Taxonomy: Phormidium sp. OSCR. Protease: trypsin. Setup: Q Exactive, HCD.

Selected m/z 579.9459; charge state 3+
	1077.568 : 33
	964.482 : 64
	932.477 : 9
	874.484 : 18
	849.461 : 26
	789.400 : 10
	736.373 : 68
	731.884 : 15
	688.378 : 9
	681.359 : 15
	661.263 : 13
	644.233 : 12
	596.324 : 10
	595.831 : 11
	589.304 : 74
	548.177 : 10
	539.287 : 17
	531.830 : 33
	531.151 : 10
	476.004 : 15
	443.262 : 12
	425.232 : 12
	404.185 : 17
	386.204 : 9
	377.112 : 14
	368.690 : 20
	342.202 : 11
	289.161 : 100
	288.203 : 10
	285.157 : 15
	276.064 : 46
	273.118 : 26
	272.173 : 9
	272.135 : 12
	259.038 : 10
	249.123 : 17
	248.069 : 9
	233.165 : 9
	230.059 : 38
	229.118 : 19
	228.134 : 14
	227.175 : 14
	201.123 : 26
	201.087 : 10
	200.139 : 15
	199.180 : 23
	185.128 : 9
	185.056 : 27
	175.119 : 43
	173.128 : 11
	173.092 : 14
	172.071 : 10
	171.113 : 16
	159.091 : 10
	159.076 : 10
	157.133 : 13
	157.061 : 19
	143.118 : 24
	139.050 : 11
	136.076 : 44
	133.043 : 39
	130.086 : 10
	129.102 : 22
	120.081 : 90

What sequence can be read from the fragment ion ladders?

Charge 3+ and m/z 579.9459 put the neutral mass of the precursor at 1736.816 Da.

The y ladder begins at 19.018 (water plus a proton) and is read from the C-terminus:
y1 175.119: +156.101 = R
y2 289.161: +114.042 = N
y3 404.185: +115.024 = D
y5 589.304: +185.119 = maybe G + K; order not shown
y6 736.373: +147.069 = F
y7 849.461: +113.088 = L/I
y8 964.482: +115.021 = D
y9 1077.568: +113.086 = L/I
From the end of the y ladder to the whole peptide (MH+): 660.26 = a stretch that the mass alone does not identify

We read the b series from the N-terminus, starting from a proton (1.007):
b2 276.064: +275.057 = maybe C(+57.02) + D; order not shown
b3 377.112: +101.048 = T
b5 548.177: +171.065 = maybe G + N; order not shown
b6 661.263: +113.086 = L/I

Sequence with mass gaps: <275.057>T<171.065>LLDLF<185.119>DNR. Any L could be I.

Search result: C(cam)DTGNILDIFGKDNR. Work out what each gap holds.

The gap of 275.057 is C(cam)D, calculated 275.058.
The gap of 171.065 is GN, calculated 171.064.
The gap of 185.119 is GK, calculated 185.116.
The whole peptide comes to 1736.815 Da, against 1736.816 measured.

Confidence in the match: 0.99
Fragment matches:
120.081	imm F
133.043	a1
159.076	int. TG
172.071	int. GN
175.119	y1
199.180	int. IL-CO
200.139	int. NI-CO
201.123	int. LD-CO
227.175	int. IL
228.134	int. NI
229.118	int. LD
248.069	a2
272.135	y2-NH3
273.118	int. TGN
276.064	b2
285.157	int. GNI
289.161	y2
342.202	int. ILD
368.690	y6^2+
377.112	b3
386.204	int. TGNI
404.185	y3
425.232	y7^2+
531.151	b5-NH3
539.287	y9^2+
548.177	b5
589.304	y5
595.831	y10^2+
644.233	b6-NH3
661.263	b6
681.359	y12^2+
731.884	y13^2+
736.373	y6
789.400	y14^2+
849.461	y7
964.482	y8
1077.568	y9